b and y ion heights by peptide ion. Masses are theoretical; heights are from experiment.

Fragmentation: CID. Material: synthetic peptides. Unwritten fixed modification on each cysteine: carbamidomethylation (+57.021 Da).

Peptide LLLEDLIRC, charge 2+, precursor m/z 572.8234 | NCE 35
179.05;16 [y1]
227.18;39 [b2]
335.15;95 [y2]
340.26;20 [b3]
448.23;45 [y3]
459.74;27 [y7++]
469.30;30 [b4]
483.80;17 [b8++]
561.32;24 [y4]
584.33;17 [b5]
676.34;52 [y5]
697.41;22 [b6]
805.39;53 [y6]
810.50;53 [b7]
918.47;100 [y7]
966.60;75 [b8]
1031.56;3 [y8]

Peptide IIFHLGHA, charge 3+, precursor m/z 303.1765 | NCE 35
199.11;24 [y4++]
227.18;10 [b2]
256.15;2 [b4++]
267.64;3 [y5++]
341.18;100 [y6++]
397.22;3 [y4]
397.72;51 [y7++]
409.74;2 [b7++]
534.28;1 [y5]

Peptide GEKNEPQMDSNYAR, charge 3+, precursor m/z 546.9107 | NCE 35
175.12;9 [y1]
187.07;10 [b2]
215.11;2 [b4++]
246.16;10 [y2]
305.65;3 [y5++]
315.17;5 [b3]
328.16;7 [b6++]
363.16;6 [y6++]
392.19;54 [b7++]
409.22;21 [y3]
428.68;23 [y7++]
429.21;17 [b4]
457.71;65 [b8++]
492.71;7 [y8++]
515.22;43 [b9++]
523.26;38 [y4]
541.24;30 [y9++]
558.25;33 [b5]
605.76;2 [y10++]
610.29;49 [y5]
615.76;11 [b11++]
655.30;7 [b6]
662.78;7 [y11++]
697.29;12 [b12++]
725.32;100 [y6]
726.83;74 [y12++]
732.81;4 [b13++]
783.36;27 [b7]
856.36;77 [y7]
914.40;6 [b8]
984.42;2 [y8]
1029.43;2 [b9]
1081.47;1 [y9]

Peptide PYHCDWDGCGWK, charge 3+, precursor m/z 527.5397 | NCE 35
195.61;6 [y3++]
199.59;6 [b3++]
261.12;4 [b2]
275.63;6 [y4++]
279.61;4 [b4++]
304.14;8 [y5++]
333.19;6 [y2]
337.12;71 [b5++]
361.65;6 [y6++]
390.21;15 [y3]
398.18;21 [b3]
430.16;56 [b6++]
454.69;21 [y7++]
487.68;85 [b7++]
512.20;40 [y8++]
516.19;62 [b8++]
550.24;10 [y4]
558.21;6 [b4]
592.22;19 [y9++]
596.20;13 [b9++]
607.27;100 [y5]
624.71;13 [b10++]
660.75;23 [y10++]
673.24;38 [b5]
717.75;19 [b11++]
722.29;73 [y6]
742.28;23 [y11++]
859.32;6 [b6]
908.37;25 [y7]
974.35;6 [b7]
1023.40;4 [y8]

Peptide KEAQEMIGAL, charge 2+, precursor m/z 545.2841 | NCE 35
203.14;6 [y2]
258.14;2 [b2]
260.16;21 [y3]
329.18;5 [b3]
373.24;19 [y4]
415.71;3 [b7++]
444.22;4 [b8++]
457.24;24 [b4]
479.74;82 [b9++]
504.29;11 [y5]
586.28;12 [b5]
633.33;11 [y6]
717.32;27 [b6]
761.39;3 [y7]
830.41;100 [b7]
832.42;5 [y8]
887.43;20 [b8]
958.47;57 [b9]
961.47;3 [y9]

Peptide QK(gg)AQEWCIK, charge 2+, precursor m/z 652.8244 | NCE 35
260.20;13 [y2]
303.66;2 [y4++]
350.17;1 [b5++]
368.18;4 [y5++]
371.20;9 [b2]
420.23;67 [y3]
432.21;3 [y6++]
442.24;11 [b3]
443.21;3 [b6++]
523.23;5 [b7++]
570.30;5 [b4]
579.77;8 [b8++]
588.80;26 [y8++]
606.31;90 [y4]
699.34;8 [b5]
735.35;80 [y5]
863.41;59 [y6]
885.42;5 [b6]
934.45;100 [y7]
1045.45;3 [b7]
1158.54;9 [b8]

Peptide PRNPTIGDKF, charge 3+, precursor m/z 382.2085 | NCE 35
166.09;13 [y1]
184.61;2 [b3++]
233.13;12 [b4++]
254.16;3 [b2]
283.66;100 [b5++]
290.16;16 [y5++]
294.18;3 [y2]
340.68;21 [y6++]
368.20;17 [b3]
389.21;1 [y7++]
409.21;4 [y3]
426.22;3 [b8++]
446.23;2 [y8++]
465.26;2 [b4]
466.23;83 [y4]
490.27;9 [b9++]
524.28;2 [y9++]
566.30;25 [b5]
579.31;73 [y5]
680.36;1 [y6]

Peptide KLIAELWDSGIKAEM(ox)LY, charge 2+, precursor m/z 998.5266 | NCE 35
355.27;8 [b3]
426.31;9 [b4]
442.20;8 [y3]
528.79;2 [b9++]
555.35;24 [b5]
557.30;2 [b10++]
571.24;5 [y4]
613.84;5 [b11++]
642.28;4 [y5]
668.43;40 [b6]
677.89;1 [b12++]
713.41;4 [b13++]
721.36;4 [y12++]
770.38;44 [y6]
777.93;12 [b14++]
785.88;5 [y13++]
821.40;2 [y14++]
851.45;36 [b15++]
854.51;54 [b7]
877.94;2 [y15++]
883.46;9 [y7]
907.99;100 [b16++]
934.48;6 [y16++]
940.48;20 [y8]
969.54;85 [b8]
1027.51;58 [y9]
1056.57;21 [b9]
1113.59;12 [b10]
1142.54;44 [y10]
1226.68;79 [b11]
1328.62;54 [y11]
1354.77;20 [b12]
1425.81;12 [b13]
1441.70;27 [y12]
1554.85;21 [b14]
1570.75;11 [y13]
1641.78;15 [y14]
1754.87;5 [y15]
1867.95;2 [y16]

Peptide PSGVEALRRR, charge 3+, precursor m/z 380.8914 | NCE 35
175.12;3 [y1]
185.09;10 [b2]
336.22;7 [y5++]
341.18;2 [b4]
400.75;5 [y6++]
450.28;2 [y7++]
470.22;6 [b5]
478.79;48 [y8++]
483.78;5 [b9++]
522.31;100 [y9++]

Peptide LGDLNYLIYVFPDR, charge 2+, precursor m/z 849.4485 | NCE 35
286.14;5 [b3]
290.15;1 [y2]
387.20;30 [y3]
399.22;1 [b4]
511.79;1 [y8++]
513.27;6 [b5]
534.27;100 [y4]
633.34;27 [y5]
650.34;3 [y10++]
676.33;11 [b6]
706.88;2 [y11++]
764.40;6 [y12++]
789.41;14 [b7]
792.91;5 [y13++]
796.40;90 [y6]
902.50;30 [b8]
909.48;34 [y7]
1022.57;35 [y8]
1065.56;10 [b9]
1164.63;42 [b10]
1185.63;16 [y9]
1299.67;13 [y10]
1311.70;21 [b11]
1412.76;1 [y11]
1523.78;2 [b13]

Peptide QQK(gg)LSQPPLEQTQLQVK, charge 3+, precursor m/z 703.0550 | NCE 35
246.18;2 [y2]
374.24;3 [y3]
414.22;1 [b6++]
462.75;1 [b7++]
487.32;5 [y4]
543.81;3 [y9++]
567.82;1 [b9++]
592.34;2 [y10++]
615.38;5 [y5]
632.34;13 [b10++]
640.86;100 [y11++]
696.37;1 [b11++]
716.43;7 [y6]
746.89;1 [b12++]
748.41;5 [y13++]
804.95;2 [y14++]
810.92;24 [b13++]
827.44;12 [b6]
844.49;7 [y7]
867.46;1 [b14++]
926.02;5 [y15++]
931.49;3 [b15++]
973.53;8 [y8]
981.03;3 [b16++]
1086.62;1 [y9]
1134.63;1 [b9]
1183.67;4 [y10]
1280.72;3 [y11]

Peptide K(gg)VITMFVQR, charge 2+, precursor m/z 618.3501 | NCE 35
175.12;1 [y1]
303.18;7 [y2]
342.21;23 [b2]
391.20;1 [y6++]
402.25;10 [y3]
455.30;38 [b3]
497.28;1 [y8++]
531.29;2 [b8++]
549.31;22 [y4]
556.35;9 [b4]
680.35;14 [y5]
687.39;12 [b5]
781.40;66 [y6]
834.45;7 [b6]
894.49;100 [y7]
933.52;8 [b7]
993.55;5 [y8]
1061.58;5 [b8]